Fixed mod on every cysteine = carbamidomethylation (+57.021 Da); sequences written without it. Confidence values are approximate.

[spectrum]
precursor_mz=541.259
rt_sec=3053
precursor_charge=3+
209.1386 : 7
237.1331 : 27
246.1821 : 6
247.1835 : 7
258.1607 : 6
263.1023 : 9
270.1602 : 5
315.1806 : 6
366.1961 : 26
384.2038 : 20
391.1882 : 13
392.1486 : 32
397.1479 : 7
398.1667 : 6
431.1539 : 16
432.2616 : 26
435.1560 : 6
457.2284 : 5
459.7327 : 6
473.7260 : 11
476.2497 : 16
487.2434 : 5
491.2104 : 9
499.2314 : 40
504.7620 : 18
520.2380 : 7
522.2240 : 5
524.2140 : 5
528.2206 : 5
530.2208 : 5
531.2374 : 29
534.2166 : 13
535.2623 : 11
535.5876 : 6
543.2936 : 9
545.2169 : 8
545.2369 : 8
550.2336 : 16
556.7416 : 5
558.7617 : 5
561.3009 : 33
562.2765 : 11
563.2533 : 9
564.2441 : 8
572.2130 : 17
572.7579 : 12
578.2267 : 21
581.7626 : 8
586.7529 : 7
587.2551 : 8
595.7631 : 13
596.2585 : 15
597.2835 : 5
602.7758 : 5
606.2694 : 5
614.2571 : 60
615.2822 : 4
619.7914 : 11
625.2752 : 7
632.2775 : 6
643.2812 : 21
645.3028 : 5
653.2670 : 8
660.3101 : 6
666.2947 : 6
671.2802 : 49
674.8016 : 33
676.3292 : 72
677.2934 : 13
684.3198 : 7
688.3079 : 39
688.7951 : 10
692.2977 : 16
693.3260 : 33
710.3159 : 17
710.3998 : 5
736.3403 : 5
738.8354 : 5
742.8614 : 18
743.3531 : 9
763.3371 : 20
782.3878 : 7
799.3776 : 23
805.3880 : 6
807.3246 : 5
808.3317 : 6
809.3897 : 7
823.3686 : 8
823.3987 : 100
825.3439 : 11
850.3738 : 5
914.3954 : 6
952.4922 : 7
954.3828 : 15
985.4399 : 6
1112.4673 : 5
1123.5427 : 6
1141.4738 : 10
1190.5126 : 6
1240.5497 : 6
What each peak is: 246.1821 y_2, 432.2616 y_3, 561.3009 y_4, 676.3292 y_5, 823.3987 y_6, 476.2497 y_7 2+, 504.7620 y_8 2+, 1123.5427 y_9, 562.2765 y_9 2+, 619.7914 y_10 2+, 693.3260 y_11 2+, 742.8614 y_12 2+, 237.1331 b_2, 384.2038 b_3, 499.2314 b_4, 614.2571 b_5, 671.2802 b_6, 799.3776 b_7, 473.7260 b_8 2+, 531.2374 b_9 2+, 1190.5126 b_10, 595.7631 b_10 2+, 688.7951 b_11 2+, 543.2936 y_4-H2O, 805.3880 y_6-H2O, 684.3198 y_11-H2O 2+, 366.1961 b_3-H2O, 653.2670 b_6-H2O, 391.1882 b_7-H2O 2+, 586.7529 b_10-H2O 2+, 209.1386 a_2, 643.2812 a_6, 535.2623 precursor-H2O 3+, 535.5876 precursor-NH3 3+, 263.1023 internal FD, 392.1486 internal FDE, 431.1539 internal DEW, 520.2380 internal KFDE, 578.2267 internal FDEW, 587.2551 b_10-H2O 2+ isotope
Proposed peptide: HVFDDGKFDEWVK
Certainty: near certain, 99%
Monoisotopic mass: 1620.7573 Da | Backbone bonds with an ion: 11 of 12 | Neutral mass: 1620.755 Da

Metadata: In terms of species, the sample is from Adineta vaga. The sample: material: whole animal soluble protein extract. Cleavage enzyme: trypsin. The data come from timsTOF Pro.